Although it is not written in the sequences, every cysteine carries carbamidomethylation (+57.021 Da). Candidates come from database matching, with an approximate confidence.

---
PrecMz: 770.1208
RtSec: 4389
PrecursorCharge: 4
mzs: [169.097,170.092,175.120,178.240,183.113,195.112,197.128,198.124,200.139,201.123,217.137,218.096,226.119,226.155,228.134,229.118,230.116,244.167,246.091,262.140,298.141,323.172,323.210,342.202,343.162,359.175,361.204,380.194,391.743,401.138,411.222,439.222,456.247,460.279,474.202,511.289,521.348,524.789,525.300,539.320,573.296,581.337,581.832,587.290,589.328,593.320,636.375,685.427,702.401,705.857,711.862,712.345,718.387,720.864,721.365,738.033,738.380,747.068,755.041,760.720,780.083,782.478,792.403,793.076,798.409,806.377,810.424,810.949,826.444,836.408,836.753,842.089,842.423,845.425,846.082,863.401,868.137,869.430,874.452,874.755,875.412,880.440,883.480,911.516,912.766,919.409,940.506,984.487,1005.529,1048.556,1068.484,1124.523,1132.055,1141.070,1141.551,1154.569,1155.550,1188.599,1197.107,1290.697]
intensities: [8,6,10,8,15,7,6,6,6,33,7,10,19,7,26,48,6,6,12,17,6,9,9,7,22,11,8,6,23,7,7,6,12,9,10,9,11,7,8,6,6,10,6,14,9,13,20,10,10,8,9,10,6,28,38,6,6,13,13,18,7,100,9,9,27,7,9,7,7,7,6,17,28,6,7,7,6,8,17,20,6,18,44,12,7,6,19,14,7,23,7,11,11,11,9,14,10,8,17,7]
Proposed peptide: LDLNMLS[Phospho]DSENPQHLELHEPPKVVDK (0.75); alternatively LDLNMLSDS[Phospho]ENPQHLELHEPPKVVDK (0.20)
Protein match: Protein piccolo (Pclo, Q9QYX7)
Species: Mus musculus
Neutral mass: 3076.454 Da
Assigned peaks for the first candidate: 201.123: a2, 229.118: b2, 262.140: y2, 323.210: int PPK, 342.202: b3, 343.162: int DLN, 359.175: int LNM, 361.204: y3, 380.194: int HLE, 391.743: y7^2, 439.222: b4-17, 456.247: b4, 460.279: y4, 474.202: int DLNM, 521.348: int PPKVV, 524.789: y9^2, 539.320: int PKVVD, 581.337: y10^2, 587.290: b5, 589.328: y15^3, 636.375: int PPKVVD, 685.427: y6, 702.401: y12^2, 718.387: int PQHLEL, 782.478: y7, 826.444: y14-17^2, 874.755: y22^3, 883.480: y15^2, 911.516: y8, 912.766: y23^3, 940.506: y16^2, 1048.556: y18^2, 1197.107: y21-98^2, 1290.697: y11

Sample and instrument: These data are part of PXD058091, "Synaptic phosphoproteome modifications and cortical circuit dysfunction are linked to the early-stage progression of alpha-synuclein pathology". The sample was taken from Mus musculus. Sample conditions: strain: C57; material: sensorimotor cortex homogenate; treatment: alpha-synuclein preformed fibrils; time: 3 months post-injection; extract: phosphopeptide enrichment (PolyMAC). Digestion was done with trypsin. MS/MS on Orbitrap Fusion Lumos, fragmentation by HCD.